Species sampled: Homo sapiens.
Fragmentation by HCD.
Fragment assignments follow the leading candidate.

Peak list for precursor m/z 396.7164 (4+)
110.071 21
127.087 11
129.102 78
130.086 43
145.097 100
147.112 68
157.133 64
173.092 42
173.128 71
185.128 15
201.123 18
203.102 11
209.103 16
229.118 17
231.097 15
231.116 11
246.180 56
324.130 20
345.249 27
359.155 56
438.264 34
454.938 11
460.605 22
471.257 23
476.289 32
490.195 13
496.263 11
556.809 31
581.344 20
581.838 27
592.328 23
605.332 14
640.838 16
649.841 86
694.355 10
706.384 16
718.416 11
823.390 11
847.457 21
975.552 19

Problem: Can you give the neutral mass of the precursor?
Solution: That works out to 1582.836 Da: (m/z − 1.00728) × 4.

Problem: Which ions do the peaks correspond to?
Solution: 145.097 -> a2 | 649.841 -> y11^2+ | 129.102 -> y1-18 | 173.128 -> y3^2+ | 147.112 -> y1 | 157.133 -> internal AL-28 | 246.180 -> y2 | 130.086 -> y1-17 | 173.092 -> b2 | 476.289 -> y4 | 556.809 -> y9^2+ | 345.249 -> y3 | 471.257 -> y12^3+ | 592.328 -> y10^2+ | 847.457 -> y7 | 110.071 -> immonium H | 324.130 -> internal DAH | 975.552 -> y8 | 201.123 -> internal LD-28 | 229.118 -> internal LD | 706.384 -> y12^2+ | 209.103 -> internal AH | 640.838 -> y11-18^2+ | 185.128 -> internal AL | 605.332 -> y5 | 718.416 -> y6 | 231.116 -> internal MV

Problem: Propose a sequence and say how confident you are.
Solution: TALDAHKELEMVVK
Match probability: 99%
Other candidates: -

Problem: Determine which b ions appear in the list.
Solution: b2.

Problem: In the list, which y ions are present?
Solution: y1, y2, y3, y4, y5, y6, y7, y8, y9, y10, y11 and y12.

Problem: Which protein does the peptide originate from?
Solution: Ephexin-1 (NGEF, Q8N5V2), residues 439 to 452.